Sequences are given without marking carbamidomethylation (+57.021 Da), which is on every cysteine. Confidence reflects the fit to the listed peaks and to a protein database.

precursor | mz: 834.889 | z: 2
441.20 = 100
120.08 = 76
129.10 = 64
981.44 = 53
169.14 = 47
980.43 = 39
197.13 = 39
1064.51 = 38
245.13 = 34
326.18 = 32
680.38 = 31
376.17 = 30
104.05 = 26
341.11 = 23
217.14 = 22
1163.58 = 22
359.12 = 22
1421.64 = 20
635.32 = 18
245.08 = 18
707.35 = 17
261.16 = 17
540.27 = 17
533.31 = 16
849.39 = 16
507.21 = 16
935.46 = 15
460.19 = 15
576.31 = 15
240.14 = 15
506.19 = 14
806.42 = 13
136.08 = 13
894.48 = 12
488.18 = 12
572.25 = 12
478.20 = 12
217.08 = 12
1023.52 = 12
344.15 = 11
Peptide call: EDNFVEEVMSQ(deam)VNK
P(correct): 0.80
Also possible: EDNFVEEVMSQVN(deam)K - 0.15
These differ only in where the modification sits.
Measured neutral mass: 1667.763 Da
Annotation, assuming the first:
441.20 = 100 [?]
120.08 = 76 [imm. F]
129.10 = 64 [y1-H2O]
981.44 = 53 [?]
169.14 = 47 [?]
980.43 = 39 [?]
197.13 = 39 [?]
1064.51 = 38 [y9]
245.13 = 34 [?]
326.18 = 32 [?]
680.38 = 31 [?]
376.17 = 30 [?]
104.05 = 26 [imm. M]
341.11 = 23 [b3-H2O]
217.14 = 22 [?]
1163.58 = 22 [y10]
359.12 = 22 [b3]
1421.64 = 20 [?]
635.32 = 18 [?]
245.08 = 18 [b2]
707.35 = 17 [y6]
261.16 = 17 [y2]
540.27 = 17 [?]
533.31 = 16 [?]
849.39 = 16 [?]
507.21 = 16 [?]
935.46 = 15 [y8]
460.19 = 15 [?]
576.31 = 15 [y5]
240.14 = 15 [?]
506.19 = 14 [b4]
806.42 = 13 [y7]
136.08 = 13 [?]
894.48 = 12 [?]
488.18 = 12 [b4-H2O]
572.25 = 12 [?]
478.20 = 12 [a4]
217.08 = 12 [a2]
1023.52 = 12 [?]
344.15 = 11 [?]

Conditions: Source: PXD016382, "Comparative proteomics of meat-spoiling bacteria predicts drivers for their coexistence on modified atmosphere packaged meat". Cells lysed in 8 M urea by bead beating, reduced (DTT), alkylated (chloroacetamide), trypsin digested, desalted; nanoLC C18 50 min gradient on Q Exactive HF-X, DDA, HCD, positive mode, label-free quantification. Experimental condition: material: bacterial cells; medium: meat simulation medium; time: exponential growth phase. Digestion protease: trypsin. Precursors were fragmented using HCD; instrument: Q Exactive HF-X.